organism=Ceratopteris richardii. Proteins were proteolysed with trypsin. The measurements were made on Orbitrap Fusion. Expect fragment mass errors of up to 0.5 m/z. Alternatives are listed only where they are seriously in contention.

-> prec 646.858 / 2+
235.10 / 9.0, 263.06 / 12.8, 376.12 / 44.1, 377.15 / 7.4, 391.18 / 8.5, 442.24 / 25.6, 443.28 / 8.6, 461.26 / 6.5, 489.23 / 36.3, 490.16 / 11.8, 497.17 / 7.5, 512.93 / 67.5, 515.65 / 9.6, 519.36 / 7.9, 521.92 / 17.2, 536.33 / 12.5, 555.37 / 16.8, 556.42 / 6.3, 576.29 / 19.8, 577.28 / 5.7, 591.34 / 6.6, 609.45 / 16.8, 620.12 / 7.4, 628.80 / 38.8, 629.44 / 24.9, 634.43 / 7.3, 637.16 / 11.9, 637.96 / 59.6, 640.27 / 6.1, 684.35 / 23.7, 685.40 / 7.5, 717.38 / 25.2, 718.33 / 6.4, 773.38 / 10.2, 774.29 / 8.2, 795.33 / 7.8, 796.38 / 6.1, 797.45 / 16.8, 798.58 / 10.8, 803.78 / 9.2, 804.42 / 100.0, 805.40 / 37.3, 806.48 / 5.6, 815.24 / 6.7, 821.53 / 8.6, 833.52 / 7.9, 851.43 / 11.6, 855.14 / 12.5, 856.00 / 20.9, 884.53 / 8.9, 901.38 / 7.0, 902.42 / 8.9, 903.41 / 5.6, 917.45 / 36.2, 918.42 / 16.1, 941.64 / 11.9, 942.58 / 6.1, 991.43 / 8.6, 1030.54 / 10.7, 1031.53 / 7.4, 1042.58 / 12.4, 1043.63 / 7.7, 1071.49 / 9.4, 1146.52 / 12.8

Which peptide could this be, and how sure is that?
{"YSTGSLELPVVK": "almost certain, 99%"}

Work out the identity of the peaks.
442.24: y4
555.37: y5
684.35: y6
797.45: y7
884.53: y8
941.64: y9
1042.58: y10
521.92: y10²⁺
851.43: b8
1146.52: b11
512.93: y10-H2O²⁺
391.18: b4-H2O
591.34: b6-H2O
637.96: precursor-H2O²⁺
443.28: y4 13C
556.42: y5 13C
685.40: y6 13C
798.58: y7 13C
942.58: y9 13C
1043.63: y10 13C

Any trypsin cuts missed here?
There are none.

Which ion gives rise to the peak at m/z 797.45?
m/z 797.45 is assigned as y7, that is, the last 7 residues (LELPVVK), charge 1+.